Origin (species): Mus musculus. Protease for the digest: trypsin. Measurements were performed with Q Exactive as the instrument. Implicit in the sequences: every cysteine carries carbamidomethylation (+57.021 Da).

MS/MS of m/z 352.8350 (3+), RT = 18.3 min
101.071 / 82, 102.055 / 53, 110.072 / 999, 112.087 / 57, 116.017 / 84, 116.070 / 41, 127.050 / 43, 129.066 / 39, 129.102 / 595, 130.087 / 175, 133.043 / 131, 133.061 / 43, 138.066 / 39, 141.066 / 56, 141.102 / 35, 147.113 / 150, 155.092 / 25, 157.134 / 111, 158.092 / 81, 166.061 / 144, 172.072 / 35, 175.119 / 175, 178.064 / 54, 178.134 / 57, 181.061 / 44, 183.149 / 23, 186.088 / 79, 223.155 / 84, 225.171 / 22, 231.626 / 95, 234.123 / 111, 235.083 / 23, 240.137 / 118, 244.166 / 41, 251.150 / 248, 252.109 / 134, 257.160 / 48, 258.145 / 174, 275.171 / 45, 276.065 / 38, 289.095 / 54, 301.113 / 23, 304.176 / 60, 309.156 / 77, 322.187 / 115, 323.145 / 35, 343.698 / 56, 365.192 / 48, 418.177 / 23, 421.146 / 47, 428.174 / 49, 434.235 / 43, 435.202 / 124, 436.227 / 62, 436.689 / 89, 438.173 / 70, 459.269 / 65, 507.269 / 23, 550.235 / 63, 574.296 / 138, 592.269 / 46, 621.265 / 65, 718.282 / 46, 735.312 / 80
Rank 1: ALHNADCQK - 99%
Mods: only the fixed ones
Backbone bonds with an ion: 7 of 8
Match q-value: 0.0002
Residues whose order the peaks leave open: A1-L2
Ions assigned: Q immonium = 101.071 | H immonium = 110.072 | y1-H2O = 129.102 | y1-NH3 = 130.087 | C(cam) immonium = 133.043 | y1 = 147.113 | a2 = 157.134 | int(NA-CO) = 158.092 | int(NA) = 186.088 | int(LH-CO) = 223.155 | int(LH) = 251.150 | int(HN) = 252.109 | y2-H2O = 257.160 | y2-NH3 = 258.145 | y2 = 275.171 | int(DC) = 276.065 | int(CQ) = 289.095 | int(NAD) = 301.113 | b3-H2O = 304.176 | b3 = 322.187 | int(HNA) = 323.145 | int(LHN) = 365.192 | y3-NH3 = 418.177 | y7-NH3^2+ = 428.174 | y3 = 435.202 | b4 = 436.227 | y7^2+ = 436.689 | int(HNAD) = 438.173 | b5 = 507.269 | y4 = 550.235 | y5 = 621.265 | y6-NH3 = 718.282 | y6 = 735.312